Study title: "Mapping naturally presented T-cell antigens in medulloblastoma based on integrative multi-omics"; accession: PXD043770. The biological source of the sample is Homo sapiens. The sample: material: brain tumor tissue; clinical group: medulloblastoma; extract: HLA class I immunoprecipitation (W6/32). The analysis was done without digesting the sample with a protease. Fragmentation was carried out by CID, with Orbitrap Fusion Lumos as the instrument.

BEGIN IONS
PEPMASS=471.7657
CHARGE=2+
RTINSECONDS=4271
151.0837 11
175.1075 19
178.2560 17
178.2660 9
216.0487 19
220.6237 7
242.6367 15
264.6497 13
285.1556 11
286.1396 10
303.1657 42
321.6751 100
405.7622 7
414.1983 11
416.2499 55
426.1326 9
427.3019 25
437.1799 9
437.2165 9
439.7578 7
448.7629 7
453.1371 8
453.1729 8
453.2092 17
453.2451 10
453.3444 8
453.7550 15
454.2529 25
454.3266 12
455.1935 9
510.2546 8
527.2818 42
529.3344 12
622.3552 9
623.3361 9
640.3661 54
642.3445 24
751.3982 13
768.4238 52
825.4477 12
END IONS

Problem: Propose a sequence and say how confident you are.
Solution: {"EVANLLQGV": 0.99}

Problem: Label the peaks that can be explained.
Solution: y2 at 175.1075, y3 at 303.1657, y4 at 416.2499, y5 at 529.3344, b4 at 414.1983, b5 at 527.2818, b6 at 640.3661, b7 at 768.4238, b8 at 825.4477, y3-18 at 285.1556, y3-17 at 286.1396, b5-17 at 510.2546, b6-18 at 622.3552, b6-17 at 623.3361, b7-17 at 751.3982

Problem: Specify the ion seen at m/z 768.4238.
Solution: At m/z 768.4238: b7, corresponding to the first 7 residues (EVANLLQ), charge 1+.

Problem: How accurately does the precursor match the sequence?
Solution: theoretical_mz=471.7664; error=-1.4 ppm.

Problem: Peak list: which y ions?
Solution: y2, y3, y4 and y5.

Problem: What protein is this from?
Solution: Vacuolar protein sorting-associated protein 53 homolog (VPS53, Q5VIR6), residues 173 to 181.